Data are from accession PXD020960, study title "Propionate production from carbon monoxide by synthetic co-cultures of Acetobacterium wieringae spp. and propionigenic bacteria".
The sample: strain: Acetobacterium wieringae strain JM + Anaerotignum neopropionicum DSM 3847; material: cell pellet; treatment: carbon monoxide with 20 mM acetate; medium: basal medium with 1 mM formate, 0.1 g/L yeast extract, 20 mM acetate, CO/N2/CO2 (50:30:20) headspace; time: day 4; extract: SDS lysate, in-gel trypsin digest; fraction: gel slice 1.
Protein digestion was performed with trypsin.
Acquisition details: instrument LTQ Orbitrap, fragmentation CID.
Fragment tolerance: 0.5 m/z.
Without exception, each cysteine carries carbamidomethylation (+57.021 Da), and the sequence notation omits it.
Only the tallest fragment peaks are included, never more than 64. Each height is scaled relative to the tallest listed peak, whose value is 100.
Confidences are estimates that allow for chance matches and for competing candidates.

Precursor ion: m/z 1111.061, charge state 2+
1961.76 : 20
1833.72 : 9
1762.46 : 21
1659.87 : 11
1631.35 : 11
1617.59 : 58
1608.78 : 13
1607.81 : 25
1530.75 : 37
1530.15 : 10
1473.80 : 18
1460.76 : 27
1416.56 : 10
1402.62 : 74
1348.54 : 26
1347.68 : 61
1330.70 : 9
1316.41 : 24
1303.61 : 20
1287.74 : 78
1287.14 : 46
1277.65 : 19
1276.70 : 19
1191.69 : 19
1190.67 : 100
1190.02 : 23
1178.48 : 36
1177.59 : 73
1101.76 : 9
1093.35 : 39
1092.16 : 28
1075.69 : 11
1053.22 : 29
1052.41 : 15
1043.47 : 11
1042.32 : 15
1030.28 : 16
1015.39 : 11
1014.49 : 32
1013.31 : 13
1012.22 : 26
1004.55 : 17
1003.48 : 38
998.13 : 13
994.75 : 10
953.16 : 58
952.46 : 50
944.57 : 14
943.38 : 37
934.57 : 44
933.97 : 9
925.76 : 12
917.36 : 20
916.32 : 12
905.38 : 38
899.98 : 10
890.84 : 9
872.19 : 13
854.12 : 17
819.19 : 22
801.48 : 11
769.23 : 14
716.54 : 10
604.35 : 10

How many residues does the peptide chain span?
Its length is 21 residues.

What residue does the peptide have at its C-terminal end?
Lysine, symbol K.

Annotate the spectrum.
604.35 is b5; 801.48 is b8-H2O or y7-NH3; 819.19 is b8; 905.38 is y8; 916.32 is b9-H2O or y18²⁺; 934.57 is b9; 998.13 is y19²⁺; 1075.69 is y10; 1190.67 is y11; 1191.69 is y11 isotope; 1287.74 is y12; 1316.41 is b13; 1402.62 is y13; 1473.80 is y14; 1530.75 is y15; 1617.59 is y16; 1833.72 is b18; 1961.76 is b19

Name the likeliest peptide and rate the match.
LLYDVSGADPDAVSDLMAQLK (99%)

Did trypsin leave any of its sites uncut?
Zero missed sites.